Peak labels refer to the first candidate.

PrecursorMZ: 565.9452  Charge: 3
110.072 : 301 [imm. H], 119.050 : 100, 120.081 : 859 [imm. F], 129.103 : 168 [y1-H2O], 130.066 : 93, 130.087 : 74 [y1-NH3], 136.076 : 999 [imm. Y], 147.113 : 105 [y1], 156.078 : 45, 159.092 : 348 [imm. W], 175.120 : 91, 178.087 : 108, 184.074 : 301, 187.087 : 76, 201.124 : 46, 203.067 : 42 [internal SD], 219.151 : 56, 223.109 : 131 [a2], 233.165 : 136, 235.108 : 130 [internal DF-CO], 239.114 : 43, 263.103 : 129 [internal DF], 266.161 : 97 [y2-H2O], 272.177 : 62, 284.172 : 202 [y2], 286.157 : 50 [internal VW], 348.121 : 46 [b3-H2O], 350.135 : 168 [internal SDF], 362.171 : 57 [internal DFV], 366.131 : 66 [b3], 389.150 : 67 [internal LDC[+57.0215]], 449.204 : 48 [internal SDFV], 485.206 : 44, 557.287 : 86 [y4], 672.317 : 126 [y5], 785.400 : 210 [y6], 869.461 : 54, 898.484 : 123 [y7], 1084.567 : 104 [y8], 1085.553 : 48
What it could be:
  YSDFVWLLDC[+57.0215]LHK [secure]
PTMs: carbamidomethylation on C10 | Monoisotopic mass: 1694.8127 Da | Precursor error: +0.7 ppm | Observed mass: 1694.814 Da | Order not fixed by the main ion series: Y1-D3, F4-V5, C10-L11

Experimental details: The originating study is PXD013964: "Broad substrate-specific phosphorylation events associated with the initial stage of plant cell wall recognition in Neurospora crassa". Taxon: Neurospora crassa. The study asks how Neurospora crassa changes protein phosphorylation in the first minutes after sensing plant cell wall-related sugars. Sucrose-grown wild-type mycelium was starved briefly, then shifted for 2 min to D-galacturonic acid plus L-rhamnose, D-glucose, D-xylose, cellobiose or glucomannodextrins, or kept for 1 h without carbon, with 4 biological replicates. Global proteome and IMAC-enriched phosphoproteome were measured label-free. Conditions of this sample: strain: FGSC 2489; genotype: wild type; medium: Vogel's salts, pre-grown on 2% sucrose; treatment: D-xylose; dose: 2 mM; time: 2 minute. Protease for the digest: trypsin. Spectra were acquired on Q Exactive.